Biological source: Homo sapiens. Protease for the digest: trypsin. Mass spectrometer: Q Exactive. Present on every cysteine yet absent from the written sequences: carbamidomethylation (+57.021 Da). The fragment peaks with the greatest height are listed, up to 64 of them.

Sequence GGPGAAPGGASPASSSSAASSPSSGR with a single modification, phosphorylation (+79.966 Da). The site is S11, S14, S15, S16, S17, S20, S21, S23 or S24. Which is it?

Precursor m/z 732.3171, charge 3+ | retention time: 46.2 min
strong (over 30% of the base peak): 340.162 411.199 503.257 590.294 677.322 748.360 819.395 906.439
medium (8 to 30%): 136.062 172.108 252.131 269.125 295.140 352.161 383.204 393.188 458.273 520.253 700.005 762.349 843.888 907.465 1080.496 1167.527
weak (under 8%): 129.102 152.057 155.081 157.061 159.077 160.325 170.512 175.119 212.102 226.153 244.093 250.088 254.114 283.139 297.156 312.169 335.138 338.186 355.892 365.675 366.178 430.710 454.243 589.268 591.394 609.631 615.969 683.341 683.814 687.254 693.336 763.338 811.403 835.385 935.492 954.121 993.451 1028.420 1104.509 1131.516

A fit to b13 at 1028.420 and y13 at 1167.527 is obtained with S11 and not with S14. With the modification on S11 there is a fit to b13 at 1028.420, y12 at 1080.496 and y13 at 1167.527; with it on S15 there is not. The fragment evidence, y11 at 993.451, y12 at 1080.496 and y13 at 1167.527, agrees with S11 but not with S16. Site: S11. Peptide: GGPGAAPGGAS(+79.97)PASSSSAASSPSSGR.

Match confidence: 98%
Assigned peaks:
* 155.081 = int(GP)
* 159.077 = int(AS)
* 175.119 = y1
* 212.102 = b3
* 252.131 = y5++
* 269.125 = b4
* 283.139 = int(GPGA)
* 297.156 = int(PGAA)
* 312.169 = a5
* 340.162 = b5
* 365.675 = y8-H2O++
* 383.204 = a6
* 393.188 = b6-H2O
* 411.199 = b6
* 503.257 = y5
* 590.294 = y6
* 677.322 = y7
* 693.336 = b10
* 748.360 = y8
* 762.349 = b11-H3PO4
* 819.395 = y9
* 843.888 = y20-H3PO4++
* 906.439 = y10
* 993.451 = y11
* 1028.420 = b13
* 1080.496 = y12
* 1104.509 = b15-H3PO4
* 1167.527 = y13